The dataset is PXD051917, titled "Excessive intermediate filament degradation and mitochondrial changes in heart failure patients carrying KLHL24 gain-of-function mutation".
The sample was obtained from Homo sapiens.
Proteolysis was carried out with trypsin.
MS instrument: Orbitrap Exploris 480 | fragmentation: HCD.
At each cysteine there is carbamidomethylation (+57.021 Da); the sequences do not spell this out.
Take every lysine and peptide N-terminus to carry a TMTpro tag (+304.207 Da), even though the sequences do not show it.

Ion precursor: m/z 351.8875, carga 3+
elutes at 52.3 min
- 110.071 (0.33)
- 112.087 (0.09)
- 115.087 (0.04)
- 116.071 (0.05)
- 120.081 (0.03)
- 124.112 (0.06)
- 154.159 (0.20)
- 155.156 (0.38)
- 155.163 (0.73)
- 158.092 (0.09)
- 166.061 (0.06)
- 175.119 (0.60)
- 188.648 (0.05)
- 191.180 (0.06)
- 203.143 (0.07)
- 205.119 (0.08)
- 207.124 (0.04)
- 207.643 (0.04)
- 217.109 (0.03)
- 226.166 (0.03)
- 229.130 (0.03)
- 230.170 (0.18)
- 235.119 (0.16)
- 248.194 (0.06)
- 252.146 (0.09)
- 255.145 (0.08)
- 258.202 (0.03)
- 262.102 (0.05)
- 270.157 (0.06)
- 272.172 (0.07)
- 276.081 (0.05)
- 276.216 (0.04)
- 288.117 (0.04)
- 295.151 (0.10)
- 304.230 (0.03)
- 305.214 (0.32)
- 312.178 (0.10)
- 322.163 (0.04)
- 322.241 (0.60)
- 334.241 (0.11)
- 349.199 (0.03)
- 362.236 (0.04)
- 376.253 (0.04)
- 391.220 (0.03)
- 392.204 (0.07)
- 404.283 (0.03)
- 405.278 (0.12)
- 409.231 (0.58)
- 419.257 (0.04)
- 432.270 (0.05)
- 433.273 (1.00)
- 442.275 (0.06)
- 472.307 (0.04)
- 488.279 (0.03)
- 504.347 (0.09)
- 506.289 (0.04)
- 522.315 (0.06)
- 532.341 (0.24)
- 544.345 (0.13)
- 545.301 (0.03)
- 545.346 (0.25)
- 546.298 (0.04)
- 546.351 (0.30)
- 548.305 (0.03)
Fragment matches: 175.119: y1, 522.315: y4, 362.236: b1, 532.341: b3, 158.092: y1-NH3, 334.241: a1, 504.347: a3, 110.071: immonium H, 112.087: immonium R-NH3, 305.214: whole tag
Proposed peptide: GLGHPLR - likely, 70% / none of these - long shot, 30%
Neutral mass: 1052.641 Da